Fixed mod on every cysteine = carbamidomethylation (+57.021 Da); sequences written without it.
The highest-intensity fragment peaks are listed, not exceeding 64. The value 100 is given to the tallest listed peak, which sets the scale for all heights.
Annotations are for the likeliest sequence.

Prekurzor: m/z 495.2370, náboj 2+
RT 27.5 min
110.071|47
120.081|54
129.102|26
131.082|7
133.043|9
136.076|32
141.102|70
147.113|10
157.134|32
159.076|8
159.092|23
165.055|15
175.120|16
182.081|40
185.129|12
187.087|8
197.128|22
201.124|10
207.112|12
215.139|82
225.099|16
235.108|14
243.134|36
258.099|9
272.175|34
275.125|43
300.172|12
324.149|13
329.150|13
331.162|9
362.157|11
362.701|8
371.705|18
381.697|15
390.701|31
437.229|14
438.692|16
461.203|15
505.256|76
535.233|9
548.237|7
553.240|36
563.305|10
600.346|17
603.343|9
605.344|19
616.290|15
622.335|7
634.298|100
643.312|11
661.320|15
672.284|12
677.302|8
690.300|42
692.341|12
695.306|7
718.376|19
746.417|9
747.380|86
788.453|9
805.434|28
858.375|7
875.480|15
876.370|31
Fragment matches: 182.08 y1 +Y | 329.15 y2 +F | 553.24 y4 +HS | 690.30 y5 +H | 876.37 y6 +W | 438.69 y6^2+ | 300.17 b2 +IW | 437.23 b3 +H | 661.32 b5 +HS | 331.16 b5^2+ | 535.23 y4-H2O | 672.28 y5-H2O | 858.38 y6-H2O | 643.31 b5-H2O | 272.18 a2 | 362.16 int HHS | 461.20 int WHH | 548.24 int WHHS | 110.07 immonium H | 120.08 immonium F | 136.08 immonium Y | 159.09 immonium W
Top candidate: IWHHSFY [good]
Mods: none | Chemical formula: C50H60N12O10 | Monoisotopic mass: 988.4555 Da | Explained intensity: 33% | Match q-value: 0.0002 | Measured neutral mass: 988.459 Da | Peptide ends: one end was not made by the enzyme

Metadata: Sample origin: Mus musculus. The sample: material: primary myoblasts; genotype: floxed control (Tnf flox); time: 2 days differentiation; extract: cytoplasmic protein fraction. The protein sample was treated with trypsin for digestion. MS2 spectra: HCD, acquired on Orbitrap Exploris 480.